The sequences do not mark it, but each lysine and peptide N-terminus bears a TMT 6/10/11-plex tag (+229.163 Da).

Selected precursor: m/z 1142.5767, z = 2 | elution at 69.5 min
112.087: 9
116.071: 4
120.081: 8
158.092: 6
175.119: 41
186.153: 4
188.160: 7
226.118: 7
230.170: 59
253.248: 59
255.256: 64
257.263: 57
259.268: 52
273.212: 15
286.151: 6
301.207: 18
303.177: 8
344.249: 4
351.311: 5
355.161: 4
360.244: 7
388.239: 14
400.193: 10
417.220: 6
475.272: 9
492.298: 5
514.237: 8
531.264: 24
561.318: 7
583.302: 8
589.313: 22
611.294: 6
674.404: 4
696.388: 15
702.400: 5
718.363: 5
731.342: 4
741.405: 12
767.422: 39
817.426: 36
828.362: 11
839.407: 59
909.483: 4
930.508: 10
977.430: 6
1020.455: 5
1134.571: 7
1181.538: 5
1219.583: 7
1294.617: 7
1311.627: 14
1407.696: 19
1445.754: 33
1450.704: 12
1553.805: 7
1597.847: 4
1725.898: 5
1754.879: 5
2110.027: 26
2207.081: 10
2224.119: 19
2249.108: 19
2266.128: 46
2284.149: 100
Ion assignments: 2284.149 = precursor | 230.170 = cleaved tag | 839.407 = b6 | 175.119 = y1 | 1445.754 = y13 | 2110.027 = b18 | 531.264 = y4 | 589.313 = b4 | 301.207 = b1 | 273.212 = a1 | 388.239 = b2 | 828.362 = y7-NH3 | 400.193 = y3-NH3 | 112.087 = imm R-NH3 | 475.272 = b3 | 303.177 = y2 | 120.081 = imm F | 514.237 = y4-NH3 | 1553.805 = b13 | 561.318 = a4 | 360.244 = a2 | 1219.583 = y11 | 158.092 = y1-NH3 | 286.151 = y2-NH3 | 417.220 = y3 | 702.400 = b5 | 731.342 = y6 | 674.404 = a5
Likeliest peptide: ASSNLDLLGFGINAENNQR with a sodium ion in place of a proton (+21.982 Da); the site is not settled 0.90

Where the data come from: The sample is from Lathyrus oleraceus subsp. oleraceus. Conditions of this sample: material: seed protein isolate. The enzyme used for digestion was trypsin. Instrument for these spectra: Q Exactive.